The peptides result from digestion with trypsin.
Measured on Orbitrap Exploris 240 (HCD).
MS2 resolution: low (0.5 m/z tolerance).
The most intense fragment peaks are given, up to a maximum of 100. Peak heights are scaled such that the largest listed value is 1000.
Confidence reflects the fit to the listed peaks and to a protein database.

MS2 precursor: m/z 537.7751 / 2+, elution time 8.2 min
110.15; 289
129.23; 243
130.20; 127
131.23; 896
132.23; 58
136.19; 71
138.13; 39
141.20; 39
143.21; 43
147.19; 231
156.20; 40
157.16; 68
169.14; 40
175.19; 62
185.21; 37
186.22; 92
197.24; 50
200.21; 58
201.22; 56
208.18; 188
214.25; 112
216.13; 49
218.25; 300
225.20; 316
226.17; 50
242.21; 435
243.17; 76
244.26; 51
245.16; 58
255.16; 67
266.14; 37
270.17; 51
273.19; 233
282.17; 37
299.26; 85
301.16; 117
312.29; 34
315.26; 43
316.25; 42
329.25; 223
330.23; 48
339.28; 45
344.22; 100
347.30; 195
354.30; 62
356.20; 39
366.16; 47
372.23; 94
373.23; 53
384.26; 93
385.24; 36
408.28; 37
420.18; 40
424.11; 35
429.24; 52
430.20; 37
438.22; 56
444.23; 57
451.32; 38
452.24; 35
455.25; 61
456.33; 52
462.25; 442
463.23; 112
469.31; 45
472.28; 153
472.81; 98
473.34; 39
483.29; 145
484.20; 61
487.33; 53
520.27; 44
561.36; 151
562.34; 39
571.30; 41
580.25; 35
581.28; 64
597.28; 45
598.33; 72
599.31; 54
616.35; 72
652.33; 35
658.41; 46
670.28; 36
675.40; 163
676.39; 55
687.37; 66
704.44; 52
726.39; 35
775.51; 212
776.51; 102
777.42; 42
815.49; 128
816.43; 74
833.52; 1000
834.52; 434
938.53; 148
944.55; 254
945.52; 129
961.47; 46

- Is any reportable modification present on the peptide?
  The answer is no.

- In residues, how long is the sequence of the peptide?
  Length: 10 residues.

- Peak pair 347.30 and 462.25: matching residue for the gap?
  Difference 114.95, in line with aspartate (D) (residue mass 115.03).

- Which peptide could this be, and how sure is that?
  LQGTNVDEAK (very strong)

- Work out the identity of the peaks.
  833.52 -> y8 | 462.25 -> y4 | 242.21 -> b2 | 834.52 -> y8 iso1 | 225.20 -> b2-NH3 | 218.25 -> y2 | 944.55 -> y9-NH3 | 129.23 -> y1-H2O | 147.19 -> y1 | 329.25 -> y3-H2O or y6-H2O²⁺ | 347.30 -> y3 | 675.40 -> y6 | 472.28 -> y9-H2O²⁺ | 561.36 -> y5 | 945.52 -> y9-NH3 iso1 | 815.49 -> y8-H2O | 214.25 -> a2 | 463.23 -> y4 iso1 | 372.23 -> a4 | 299.26 -> b3 | 200.21 -> y2-H2O | 444.23 -> y4-H2O | 676.39 -> y6 iso1 | 658.41 -> y6-NH3 | 961.47 -> y9 | 562.34 -> y5 iso1 | 282.17 -> b3-NH3

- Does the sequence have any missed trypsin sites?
  Missed cleavages: none.

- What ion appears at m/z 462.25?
  The peak at m/z 462.25 is y4: the last 4 residues (DEAK), charge 1+.

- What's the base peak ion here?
  Assignment for m/z 833.52: y8, i.e. the last 8 residues (GTNVDEAK), charge 1+.